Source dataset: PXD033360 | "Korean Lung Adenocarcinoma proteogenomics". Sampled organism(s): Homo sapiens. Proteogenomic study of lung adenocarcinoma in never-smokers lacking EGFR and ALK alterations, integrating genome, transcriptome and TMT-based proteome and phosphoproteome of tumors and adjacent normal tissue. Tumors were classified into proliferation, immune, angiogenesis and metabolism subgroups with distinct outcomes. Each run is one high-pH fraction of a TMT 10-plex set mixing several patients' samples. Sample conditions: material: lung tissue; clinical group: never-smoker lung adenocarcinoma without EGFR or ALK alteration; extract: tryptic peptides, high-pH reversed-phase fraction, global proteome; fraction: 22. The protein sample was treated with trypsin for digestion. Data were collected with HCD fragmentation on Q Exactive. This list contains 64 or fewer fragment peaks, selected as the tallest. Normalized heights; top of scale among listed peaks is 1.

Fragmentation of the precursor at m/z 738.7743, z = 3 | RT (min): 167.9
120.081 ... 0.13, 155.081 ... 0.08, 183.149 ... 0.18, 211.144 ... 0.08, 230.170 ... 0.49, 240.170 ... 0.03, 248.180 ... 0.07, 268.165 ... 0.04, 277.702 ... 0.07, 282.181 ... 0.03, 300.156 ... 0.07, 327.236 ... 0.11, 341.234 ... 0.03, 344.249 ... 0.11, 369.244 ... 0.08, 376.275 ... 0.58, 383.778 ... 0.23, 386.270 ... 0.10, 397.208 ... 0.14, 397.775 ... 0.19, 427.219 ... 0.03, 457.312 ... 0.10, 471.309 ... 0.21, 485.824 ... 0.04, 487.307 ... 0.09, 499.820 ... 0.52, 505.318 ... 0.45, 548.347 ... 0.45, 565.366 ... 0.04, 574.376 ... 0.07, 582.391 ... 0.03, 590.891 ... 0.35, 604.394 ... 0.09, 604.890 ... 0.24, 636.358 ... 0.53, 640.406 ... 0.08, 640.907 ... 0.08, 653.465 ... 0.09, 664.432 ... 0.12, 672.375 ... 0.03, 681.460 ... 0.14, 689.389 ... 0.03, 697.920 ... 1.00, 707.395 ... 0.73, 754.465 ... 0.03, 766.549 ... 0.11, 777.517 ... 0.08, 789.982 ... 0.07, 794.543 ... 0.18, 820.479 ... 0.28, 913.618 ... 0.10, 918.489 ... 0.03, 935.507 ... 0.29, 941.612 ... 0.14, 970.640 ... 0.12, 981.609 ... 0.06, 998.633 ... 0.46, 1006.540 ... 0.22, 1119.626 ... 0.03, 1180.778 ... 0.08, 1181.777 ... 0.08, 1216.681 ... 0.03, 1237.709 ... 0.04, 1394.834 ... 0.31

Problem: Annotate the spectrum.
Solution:
mz,ion
697.920,b11^2+
707.395,y4
376.275,y1
636.358,y3
499.820,b7^2+
230.170,intact tag
998.633,b7
505.318,y2
548.347,b8^2+
1394.834,b11
935.507,y6
820.479,y5
604.890,b9^2+
1006.540,y7
471.309,b6^2+
397.775,b5^2+
183.149,int. PI-CO
794.543,b5
941.612,b6
397.208,int. PIAD
681.460,b4
120.081,immonium F
664.432,b4-NH3
970.640,a7
766.549,a5
913.618,a6
386.270,b1
653.465,a4
487.307,y2-H2O
155.081,int. GP
211.144,int. PI
640.907,b10^2+ 13C
640.406,b10^2+
777.517,b5-NH3
300.156,int. IAD
789.982,b13^2+
981.609,b7-NH3
565.366,b3-NH3
268.165,int. GPI
754.465,b12^2+
282.181,int. PIA
1119.626,y8
1216.681,y9
689.389,y4-H2O
582.391,b3
341.234,b4^2+

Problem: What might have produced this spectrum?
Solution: [TMT6plex]-RPVVLFGPIADIAMEK[TMT6plex]
Assignment confidence: very strong

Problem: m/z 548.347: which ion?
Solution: The annotation at m/z 548.347 is b8^2+, which stands for the first 8 residues (RPVVLFGP), charge 2+.

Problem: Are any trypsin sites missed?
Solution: None.

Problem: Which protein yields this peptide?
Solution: Tight junction protein 2 (TJP2, Q9UDY2), residues 731 to 746.